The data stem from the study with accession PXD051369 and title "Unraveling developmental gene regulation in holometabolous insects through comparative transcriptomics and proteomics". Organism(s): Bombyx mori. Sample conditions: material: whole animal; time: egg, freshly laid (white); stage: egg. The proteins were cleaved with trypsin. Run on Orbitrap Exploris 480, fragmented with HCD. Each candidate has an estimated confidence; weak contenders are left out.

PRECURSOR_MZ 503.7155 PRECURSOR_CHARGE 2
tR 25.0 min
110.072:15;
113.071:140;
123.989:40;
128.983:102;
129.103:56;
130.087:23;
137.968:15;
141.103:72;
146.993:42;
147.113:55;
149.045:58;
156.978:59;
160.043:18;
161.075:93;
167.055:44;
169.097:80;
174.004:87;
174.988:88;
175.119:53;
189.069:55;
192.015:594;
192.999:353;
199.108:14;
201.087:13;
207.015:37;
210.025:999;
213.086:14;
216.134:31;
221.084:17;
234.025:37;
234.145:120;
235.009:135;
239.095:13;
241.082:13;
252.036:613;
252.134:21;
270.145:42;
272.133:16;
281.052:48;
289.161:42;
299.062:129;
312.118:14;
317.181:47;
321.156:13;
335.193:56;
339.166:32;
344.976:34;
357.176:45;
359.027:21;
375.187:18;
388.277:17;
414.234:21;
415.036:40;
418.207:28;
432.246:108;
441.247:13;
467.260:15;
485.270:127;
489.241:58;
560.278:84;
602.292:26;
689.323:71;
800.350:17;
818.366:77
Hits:
1) GMEEAAENR - 0.90
Calculated mass: 1005.4186 Da
Error: -2.1 ppm
Cleavages seen: 7 of 8
From protein: Vinculin (A0A8R2M8N6)
Location: 221-229
Taxon: Bombyx mori
Precursor neutral mass: 1005.416 Da
What each peak is: 175.119 -> y1, 289.161 -> y2, 418.207 -> y3, 489.241 -> y4, 560.278 -> y5, 689.323 -> y6, 818.366 -> y7, 189.069 -> b2, 272.133 -> y2-NH3, 800.350 -> y7-H2O, 161.075 -> a2